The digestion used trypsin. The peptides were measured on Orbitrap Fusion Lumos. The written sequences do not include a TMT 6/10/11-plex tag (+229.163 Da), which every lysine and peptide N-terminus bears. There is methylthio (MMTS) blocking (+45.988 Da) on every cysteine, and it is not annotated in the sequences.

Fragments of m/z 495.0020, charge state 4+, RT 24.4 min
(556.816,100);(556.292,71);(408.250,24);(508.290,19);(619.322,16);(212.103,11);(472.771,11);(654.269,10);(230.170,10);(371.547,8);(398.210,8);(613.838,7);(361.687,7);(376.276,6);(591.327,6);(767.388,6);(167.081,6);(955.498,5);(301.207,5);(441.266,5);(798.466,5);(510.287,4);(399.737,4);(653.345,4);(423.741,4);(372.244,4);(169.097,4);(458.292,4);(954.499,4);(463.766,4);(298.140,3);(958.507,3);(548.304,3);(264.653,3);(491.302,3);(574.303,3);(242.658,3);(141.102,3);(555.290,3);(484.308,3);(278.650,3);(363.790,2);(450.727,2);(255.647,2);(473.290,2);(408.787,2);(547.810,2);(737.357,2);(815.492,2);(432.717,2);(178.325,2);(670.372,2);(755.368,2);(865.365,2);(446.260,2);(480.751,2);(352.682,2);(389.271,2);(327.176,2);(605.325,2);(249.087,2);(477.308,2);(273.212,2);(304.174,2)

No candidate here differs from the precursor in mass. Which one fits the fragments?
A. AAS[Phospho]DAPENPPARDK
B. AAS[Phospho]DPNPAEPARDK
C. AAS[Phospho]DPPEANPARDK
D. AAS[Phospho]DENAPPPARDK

Answer: B
Matched fragment ions of the b and y series: 7 for A, 13 for B, 8 for C and 7 for D.

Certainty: high, 99%
Peak assignments: 141.10: int. PA-CO, 169.10: int. PA, 212.10: int. PN, 230.17: cleaved tag, 273.21: a1, 298.14: int. PAE, 301.21: b1, 371.55: y8+++, 372.24: b2, 376.28: y1, 399.74: y5-NH3++, 408.25: y5++, 441.27: b3-H3PO4, 463.77: y6-H2O++, 472.77: y6++, 473.29: y2-H2O, 491.30: y2, 508.29: y7++, 547.81: y8-H2O++, 548.30: y8-NH3++, 556.29: b4-H3PO4, 556.82: y8++, 605.33: y9-NH3++, 613.84: y9++, 653.35: b5-H3PO4, 654.27: b4, 767.39: b6-H3PO4, 798.47: y5-NH3, 815.49: y5, 865.37: b6